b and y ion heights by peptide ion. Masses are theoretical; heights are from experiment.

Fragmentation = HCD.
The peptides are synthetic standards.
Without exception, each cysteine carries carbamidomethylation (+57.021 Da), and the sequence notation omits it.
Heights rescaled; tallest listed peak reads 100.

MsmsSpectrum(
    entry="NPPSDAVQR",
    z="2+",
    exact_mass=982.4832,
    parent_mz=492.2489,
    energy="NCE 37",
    mz=[175.119, 212.103, 303.178, 309.156, 386.701, 402.246, 435.227, 473.283, 588.310, 675.342, 772.395, 869.448],
    intensity=[12, 6, 7, 2, 25, 8, 23, 35, 17, 41, 100, 2],
    label=["y1", "b2", "y2", "b3", "y7^2+", "y3", "y8^2+", "y4", "y5", "y6", "y7", "y8"]
)

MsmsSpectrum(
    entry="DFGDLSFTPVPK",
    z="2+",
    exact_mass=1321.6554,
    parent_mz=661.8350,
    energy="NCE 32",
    mz=[147.113, 244.166, 263.103, 320.124, 343.234, 435.151, 440.287, 541.334, 548.235, 635.267, 688.403, 775.435, 888.519, 1003.546, 1060.567],
    intensity=[7, 100, 49, 29, 3, 31, 40, 16, 5, 2, 13, 40, 17, 7, 32],
    label=["y1", "y2", "b2", "b3", "y3", "b4", "y4", "y5", "b5", "b6", "y6", "y7", "y8", "y9", "y10"]
)

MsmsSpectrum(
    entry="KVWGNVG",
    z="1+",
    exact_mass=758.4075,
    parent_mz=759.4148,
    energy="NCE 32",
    mz=[175.108, 228.171, 289.151, 346.172, 414.250, 471.271, 532.251, 585.314, 631.320, 684.383],
    intensity=[10, 16, 18, 12, 86, 47, 92, 29, 10, 100],
    label=["y2", "b2", "y3", "y4", "b3", "b4", "y5", "b5", "y6", "b6"]
)

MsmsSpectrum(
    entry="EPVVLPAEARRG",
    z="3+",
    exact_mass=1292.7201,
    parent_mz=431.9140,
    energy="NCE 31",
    mz=[230.143, 330.183, 378.709, 435.251, 459.279, 484.785, 534.320, 582.846, 659.358, 756.411],
    intensity=[6, 2, 100, 92, 3, 80, 52, 1, 2, 8],
    label=["y4^2+", "y6^2+", "y7^2+", "y8^2+", "y4", "y9^2+", "y10^2+", "y11^2+", "y6", "y7"]
)

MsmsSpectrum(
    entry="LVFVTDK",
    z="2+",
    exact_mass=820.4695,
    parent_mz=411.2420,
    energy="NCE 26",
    mz=[147.113, 213.160, 262.140, 305.166, 360.228, 363.187, 462.256, 609.324, 708.393],
    intensity=[4, 22, 8, 3, 2, 28, 12, 100, 16],
    label=["y1", "b2", "y2", "y5^2+", "b3", "y3", "y4", "y5", "y6"]
)

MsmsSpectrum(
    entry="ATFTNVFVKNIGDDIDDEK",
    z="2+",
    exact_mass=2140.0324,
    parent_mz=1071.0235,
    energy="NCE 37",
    mz=[147.113, 173.092, 276.155, 391.182, 421.208, 506.209, 535.251, 619.293, 634.320, 734.320, 781.388, 849.347, 906.369, 1019.453, 1133.496, 1261.591, 1507.728],
    intensity=[83, 40, 100, 76, 33, 83, 15, 62, 50, 44, 18, 29, 97, 60, 65, 57, 19],
    label=["y1", "b2", "y2", "y3", "b4", "y4", "b5", "y5", "b6", "y6", "b7", "y7", "y8", "y9", "y10", "y11", "y13"]
)

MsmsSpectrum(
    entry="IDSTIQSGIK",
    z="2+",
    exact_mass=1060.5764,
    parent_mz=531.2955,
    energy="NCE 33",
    mz=[147.113, 229.118, 260.197, 316.150, 317.218, 404.250, 417.198, 532.309, 645.393, 746.441, 833.473, 915.478, 948.500],
    intensity=[20, 56, 6, 5, 13, 38, 3, 36, 41, 24, 100, 1, 99],
    label=["y1", "b2", "y2", "b3", "y3", "y4", "b4", "y5", "y6", "y7", "y8", "b9", "y9"]
)

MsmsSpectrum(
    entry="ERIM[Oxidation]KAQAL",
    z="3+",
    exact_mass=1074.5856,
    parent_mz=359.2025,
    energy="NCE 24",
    mz=[132.102, 203.139, 286.151, 337.686, 373.205, 395.728, 399.235, 437.234, 472.753, 530.330, 546.270, 674.365, 745.403],
    intensity=[100, 23, 16, 2, 12, 4, 26, 15, 51, 8, 48, 6, 10],
    label=["y1", "y2", "b2", "b5^2+", "b6^2+", "y7^2+", "b3", "b7^2+", "b8^2+", "y5", "b4", "b5", "b6"]
)

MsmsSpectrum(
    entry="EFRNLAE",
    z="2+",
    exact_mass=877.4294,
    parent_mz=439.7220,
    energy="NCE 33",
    mz=[148.060, 219.098, 274.135, 433.219, 547.262, 602.326, 660.346, 731.383, 749.394],
    intensity=[100, 25, 4, 16, 61, 20, 57, 32, 7],
    label=["y1", "y2", "b4^2+", "b3", "b4", "y5", "b5", "b6", "y6"]
)

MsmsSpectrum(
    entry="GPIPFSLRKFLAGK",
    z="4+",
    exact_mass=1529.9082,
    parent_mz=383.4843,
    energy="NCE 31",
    mz=[147.113, 155.081, 204.134, 268.166, 275.171, 365.218, 388.255, 389.573, 410.264, 421.924, 466.806, 510.322, 535.324, 583.856, 632.382, 663.419, 1019.636],
    intensity=[12, 63, 25, 4, 20, 2, 6, 1, 1, 93, 5, 63, 3, 100, 39, 2, 2],
    label=["y1", "b2", "y2", "b3", "y3", "b4", "y4", "y10^3+", "y7^2+", "y11^3+", "y8^2+", "y9^2+", "y5", "y10^2+", "y11^2+", "y6", "y9"]
)

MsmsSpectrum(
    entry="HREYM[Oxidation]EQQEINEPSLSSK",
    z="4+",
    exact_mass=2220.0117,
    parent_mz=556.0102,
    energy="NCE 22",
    mz=[234.145, 309.676, 321.177, 373.494, 416.509, 431.219, 434.261, 454.203, 487.761, 492.217, 495.709, 521.293, 535.232, 559.738, 618.346, 624.259, 680.801, 737.823, 747.388, 802.344, 861.431, 974.515],
    intensity=[1, 24, 4, 3, 14, 3, 2, 3, 1, 2, 7, 7, 18, 24, 65, 100, 26, 23, 9, 14, 33, 2],
    label=["y2", "y6^2+", "y3", "b8^3+", "b9^3+", "y8^2+", "y4", "b10^3+", "y9^2+", "b11^3+", "b7^2+", "y5", "b12^3+", "b8^2+", "y6", "b9^2+", "b10^2+", "b11^2+", "y7", "b12^2+", "y8", "y9"]
)